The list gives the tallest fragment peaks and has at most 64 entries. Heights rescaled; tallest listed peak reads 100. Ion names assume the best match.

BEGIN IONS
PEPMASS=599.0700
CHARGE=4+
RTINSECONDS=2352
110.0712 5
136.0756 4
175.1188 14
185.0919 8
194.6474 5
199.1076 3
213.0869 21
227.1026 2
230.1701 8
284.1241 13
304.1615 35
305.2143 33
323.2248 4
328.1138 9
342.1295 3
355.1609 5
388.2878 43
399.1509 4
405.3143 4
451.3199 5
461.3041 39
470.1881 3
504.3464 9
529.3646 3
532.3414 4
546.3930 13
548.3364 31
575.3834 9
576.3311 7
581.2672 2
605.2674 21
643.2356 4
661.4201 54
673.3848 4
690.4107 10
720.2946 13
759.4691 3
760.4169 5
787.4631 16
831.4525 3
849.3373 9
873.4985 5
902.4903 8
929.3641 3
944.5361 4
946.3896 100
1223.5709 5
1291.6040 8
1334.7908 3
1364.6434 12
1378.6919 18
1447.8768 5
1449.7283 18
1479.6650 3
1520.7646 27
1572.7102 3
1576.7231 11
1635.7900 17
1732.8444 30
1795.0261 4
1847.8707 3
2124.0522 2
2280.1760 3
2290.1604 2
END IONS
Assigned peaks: 175.1188 is y1; 304.1615 is y2; 605.2674 is y4; 720.2946 is y5; 849.3373 is y6; 946.3896 is y7; 1378.6919 is y8; 1449.7283 is y9; 1520.7646 is y10; 1635.7900 is y11; 1732.8444 is y12; 1847.8707 is y13; 2280.1760 is y14; 546.3930 is b2; 661.4201 is b3; 873.4985 is b5; 944.5361 is b6; 1447.8768 is b8; 929.3641 is y7-17; 529.3646 is b2-17; 185.0919 is internal DP-28; 199.1076 is internal PE-28; 213.0869 is internal DP; 227.1026 is internal PE; 284.1241 is internal PDA; 328.1138 is internal DPD; 342.1295 is internal PED; 355.1609 is internal PDAA; 399.1509 is internal DPDA; 504.3464 is internal AK[+304.2071]; 548.3364 is internal K[+304.2071]D; 575.3834 is internal AAK[+304.2071]; 643.2356 is internal PEDWD; 690.4107 is internal DAAK[+304.2071]; 760.4169 is internal K[+304.2071]DPD; 787.4631 is internal PDAAK[+304.2071]; 305.2143 is tag ion
Candidates, best first:
1) IK[+304.2071]DPDAAK[+304.2071]PEDWDER: 0.99
Modified residues: a TMTpro tag on K2 and a TMTpro tag on K8 | Share of listed intensity explained: 74% | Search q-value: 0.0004 | Species: Rattus norvegicus | Precursor neutral mass: 2392.251 Da

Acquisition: The sample under study is from Rattus norvegicus. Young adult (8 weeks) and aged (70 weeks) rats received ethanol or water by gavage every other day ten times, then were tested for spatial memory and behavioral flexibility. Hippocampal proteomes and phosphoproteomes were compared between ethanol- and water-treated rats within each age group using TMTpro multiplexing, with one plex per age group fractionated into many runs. Conditions of this sample: material: hippocampus; time: young adult (8 weeks old at start); tmt mix: ethanol gavage and water gavage rats; fraction: 15. Protease used: trypsin. For these measurements the instrument was Q Exactive HF.